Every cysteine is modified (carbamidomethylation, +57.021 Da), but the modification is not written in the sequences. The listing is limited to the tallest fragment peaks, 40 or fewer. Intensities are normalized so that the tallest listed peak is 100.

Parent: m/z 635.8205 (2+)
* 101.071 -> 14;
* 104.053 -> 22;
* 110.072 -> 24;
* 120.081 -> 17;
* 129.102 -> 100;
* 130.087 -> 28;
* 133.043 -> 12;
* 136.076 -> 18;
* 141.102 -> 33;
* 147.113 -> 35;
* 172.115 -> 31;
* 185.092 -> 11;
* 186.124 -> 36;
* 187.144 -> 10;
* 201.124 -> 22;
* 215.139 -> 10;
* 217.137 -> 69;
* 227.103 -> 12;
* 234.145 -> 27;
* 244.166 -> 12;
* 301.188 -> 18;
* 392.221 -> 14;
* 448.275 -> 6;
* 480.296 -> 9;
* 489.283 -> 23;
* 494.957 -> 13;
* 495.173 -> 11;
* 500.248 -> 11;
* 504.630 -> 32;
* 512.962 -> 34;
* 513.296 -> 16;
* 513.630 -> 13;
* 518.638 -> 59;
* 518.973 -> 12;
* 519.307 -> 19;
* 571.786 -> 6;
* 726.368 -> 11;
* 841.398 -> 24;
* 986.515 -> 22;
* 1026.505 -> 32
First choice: MIGKDYDTLSK - 99%
Modified residues: none | Chemical formula: C55H91N13O19S | Calculated mass: 1269.6275 Da | Share of listed intensity explained: 41% | Cleavages seen: 6 of 10 | Source protein: BAR/IMD domain-containing adapter protein 2-like 1 (Baiap2l1, Q9DBJ3) | Position in protein: 269-279 | Taxon: Mus musculus | Precursor neutral mass: 1269.626 Da
Identified fragments:
104.053	M immonium
129.102	y1-H2O
130.087	y1-NH3
136.076	Y immonium
147.113	y1
217.137	a2
234.145	y2
448.275	y4
495.173	internal DYDT
726.368	y6
841.398	y7
1026.505	y9

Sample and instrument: The biological material was derived from Mus musculus. Sample conditions: fraction: SAX fraction pH 11. Enzyme used for proteolysis: trypsin. For these spectra the fragmentation method was HCD.